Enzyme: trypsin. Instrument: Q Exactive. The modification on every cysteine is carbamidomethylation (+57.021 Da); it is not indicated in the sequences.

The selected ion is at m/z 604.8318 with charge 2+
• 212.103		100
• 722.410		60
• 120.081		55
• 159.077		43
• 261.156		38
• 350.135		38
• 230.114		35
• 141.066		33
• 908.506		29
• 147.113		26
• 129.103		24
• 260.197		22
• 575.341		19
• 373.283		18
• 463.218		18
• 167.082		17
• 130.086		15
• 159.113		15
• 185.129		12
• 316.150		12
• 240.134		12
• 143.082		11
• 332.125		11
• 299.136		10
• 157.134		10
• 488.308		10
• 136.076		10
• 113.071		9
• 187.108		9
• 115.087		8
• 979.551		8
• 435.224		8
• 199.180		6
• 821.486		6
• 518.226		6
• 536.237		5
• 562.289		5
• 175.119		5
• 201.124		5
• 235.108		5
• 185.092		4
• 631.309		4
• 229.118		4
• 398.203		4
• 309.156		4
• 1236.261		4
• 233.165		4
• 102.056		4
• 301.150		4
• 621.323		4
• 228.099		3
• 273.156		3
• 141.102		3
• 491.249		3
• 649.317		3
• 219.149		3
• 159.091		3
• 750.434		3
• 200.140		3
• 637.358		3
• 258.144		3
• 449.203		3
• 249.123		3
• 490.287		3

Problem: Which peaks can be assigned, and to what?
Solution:
y1	147.113
y2	260.197
y3	373.283
y4	488.308
y5	575.341
y6	722.410
y7	821.486
y8	908.506
y9	979.551
b2	159.077
b3	230.114
b4	301.150
y1-H2O	129.103
y1-NH3	130.086
b2-H2O	141.066
b3-H2O	212.103
a4	273.156
internal-AA-CO	115.087
internal-AA	143.082
internal-SV-CO	159.113
internal-SV	187.108
internal-DL-CO	201.124
internal-DL	229.118
internal-FS	235.108
internal-ASV-H2O	240.134
internal-ASV	258.144
internal-SDL	316.150
internal-FSD-H2O	332.125
internal-FSD	350.135
internal-VFSD	449.203
internal-FSDL	463.218
immonium F	120.081

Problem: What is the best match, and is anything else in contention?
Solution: ASAASVFSDLLK (99%)

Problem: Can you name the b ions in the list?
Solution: b2, b3 and b4.

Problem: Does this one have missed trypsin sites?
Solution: None.

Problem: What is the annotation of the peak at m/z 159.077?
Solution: m/z: 159.077 | Ion: b2 | Description: the first 2 residues (AS), charge 1+